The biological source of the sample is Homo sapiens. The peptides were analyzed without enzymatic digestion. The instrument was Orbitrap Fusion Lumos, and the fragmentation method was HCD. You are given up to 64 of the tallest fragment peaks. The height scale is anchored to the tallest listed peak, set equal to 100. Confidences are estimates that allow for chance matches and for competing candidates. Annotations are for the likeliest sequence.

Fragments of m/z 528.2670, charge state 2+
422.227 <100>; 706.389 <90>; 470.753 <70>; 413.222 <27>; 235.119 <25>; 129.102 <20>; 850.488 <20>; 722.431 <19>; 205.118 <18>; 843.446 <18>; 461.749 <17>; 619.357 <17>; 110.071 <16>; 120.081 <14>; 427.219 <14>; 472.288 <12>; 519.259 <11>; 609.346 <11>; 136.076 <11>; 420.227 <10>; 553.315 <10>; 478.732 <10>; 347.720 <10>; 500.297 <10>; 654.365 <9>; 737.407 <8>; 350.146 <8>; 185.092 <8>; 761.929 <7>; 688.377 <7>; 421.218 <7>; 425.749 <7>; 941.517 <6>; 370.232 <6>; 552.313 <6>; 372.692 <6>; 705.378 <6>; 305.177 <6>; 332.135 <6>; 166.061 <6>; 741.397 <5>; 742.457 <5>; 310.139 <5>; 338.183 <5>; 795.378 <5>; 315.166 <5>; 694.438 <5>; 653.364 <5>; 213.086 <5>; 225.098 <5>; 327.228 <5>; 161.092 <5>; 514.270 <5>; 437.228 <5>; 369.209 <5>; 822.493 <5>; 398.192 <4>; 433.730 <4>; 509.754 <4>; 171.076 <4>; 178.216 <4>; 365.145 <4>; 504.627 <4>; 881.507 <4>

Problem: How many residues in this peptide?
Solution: It contains 9 residues.

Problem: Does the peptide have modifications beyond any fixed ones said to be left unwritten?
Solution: No, nothing to report.

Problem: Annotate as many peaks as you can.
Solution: {"472.288": "y4", "619.357": "y5", "706.389": "y6", "843.446": "y7", "422.227": "y7++", "470.753": "y8++", "213.086": "b2", "350.146": "b3", "688.377": "y6-H2O", "413.222": "y7-H2O++", "461.749": "y8-H2O++", "332.135": "b3-H2O", "185.092": "a2", "519.259": "precursor-H2O++", "225.098": "int. HS", "235.119": "int. PH", "110.071": "H immonium", "120.081": "F immonium"}

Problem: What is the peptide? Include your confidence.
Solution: DPHSFPRTV (0.99)

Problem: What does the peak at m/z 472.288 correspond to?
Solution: m/z 472.288 is labelled y4, which refers to the last 4 residues (PRTV), charge 1+.